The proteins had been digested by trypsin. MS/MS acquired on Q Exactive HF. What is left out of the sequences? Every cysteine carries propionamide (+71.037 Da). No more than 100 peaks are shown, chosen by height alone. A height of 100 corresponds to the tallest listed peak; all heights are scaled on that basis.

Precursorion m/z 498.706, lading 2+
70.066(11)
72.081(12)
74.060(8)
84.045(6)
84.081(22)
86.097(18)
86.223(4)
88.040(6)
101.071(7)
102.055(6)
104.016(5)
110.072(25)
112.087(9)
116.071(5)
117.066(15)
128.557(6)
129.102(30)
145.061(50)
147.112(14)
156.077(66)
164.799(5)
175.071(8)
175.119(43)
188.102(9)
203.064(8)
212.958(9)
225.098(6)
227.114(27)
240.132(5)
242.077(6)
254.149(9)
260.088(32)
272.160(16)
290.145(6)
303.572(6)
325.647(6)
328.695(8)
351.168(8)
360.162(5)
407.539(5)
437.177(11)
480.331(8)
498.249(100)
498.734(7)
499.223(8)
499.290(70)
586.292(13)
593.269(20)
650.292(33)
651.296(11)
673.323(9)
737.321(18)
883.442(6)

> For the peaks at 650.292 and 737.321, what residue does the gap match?
The distance between the peaks is 87.029, which fits the residue mass of serine (S), 87.032.

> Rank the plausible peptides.
SGDSGGVM[Oxidation]DR
ID confidence: 0.99

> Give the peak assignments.
72.081 -> Imm-V; 88.040 -> Imm-D; 112.087 -> Imm-R-NH3; 117.066 -> a2; 145.061 -> b2; 175.119 -> y1; 242.077 -> b3-H2O; 260.088 -> b3; 290.145 -> y2; 325.647 -> y6^2; 360.162 -> y7-H2O^2; 437.177 -> y3; 586.292 -> y6-CH4SO; 593.269 -> y5; 650.292 -> y6; 651.296 -> y6 iso1; 673.323 -> y7-CH4SO; 737.321 -> y7